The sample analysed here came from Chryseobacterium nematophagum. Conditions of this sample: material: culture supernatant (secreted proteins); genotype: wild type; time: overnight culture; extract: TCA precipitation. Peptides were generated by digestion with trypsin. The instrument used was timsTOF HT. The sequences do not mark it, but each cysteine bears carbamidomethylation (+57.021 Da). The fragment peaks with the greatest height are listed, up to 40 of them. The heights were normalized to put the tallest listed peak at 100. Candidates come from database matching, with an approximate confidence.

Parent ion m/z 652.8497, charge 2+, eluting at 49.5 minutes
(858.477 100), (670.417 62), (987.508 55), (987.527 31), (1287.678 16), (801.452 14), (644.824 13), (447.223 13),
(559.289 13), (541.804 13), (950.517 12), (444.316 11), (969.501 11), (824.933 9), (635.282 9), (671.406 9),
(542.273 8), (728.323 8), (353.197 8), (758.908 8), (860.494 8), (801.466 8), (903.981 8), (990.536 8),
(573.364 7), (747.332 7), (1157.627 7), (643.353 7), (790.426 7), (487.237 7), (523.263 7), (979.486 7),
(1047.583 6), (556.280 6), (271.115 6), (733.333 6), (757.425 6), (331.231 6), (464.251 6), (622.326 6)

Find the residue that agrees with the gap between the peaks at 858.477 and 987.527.
The gap amounts to 129.050; the matching residue is glutamine (Q) with deamidation at residue mass 129.043.

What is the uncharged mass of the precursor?
From (m/z − 1.00728) × 2 we get 1303.685 Da.

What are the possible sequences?
FGLQ(deam)GMPEIALK
ID confidence: very high, 99%

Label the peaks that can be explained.
* 858.477 = y(8)
* 670.417 = y(6)
* 987.527 = y(9)
* 801.452 = y(7)
* 447.223 = b(4)
* 541.804 = y(10)-H2O++
* 444.316 = y(4)
* 969.501 = y(9)-H2O
* 635.282 = b(6)
* 573.364 = y(5)
* 1157.627 = y(11)
* 331.231 = y(3)

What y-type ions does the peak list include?
y3, y4, y5, y6, y7, y8, y9 and y11.

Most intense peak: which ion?
The ion y(8) gives the peak at m/z 858.477; it corresponds to the last 8 residues (GMPEIALK), charge 1+.

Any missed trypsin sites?
None were missed.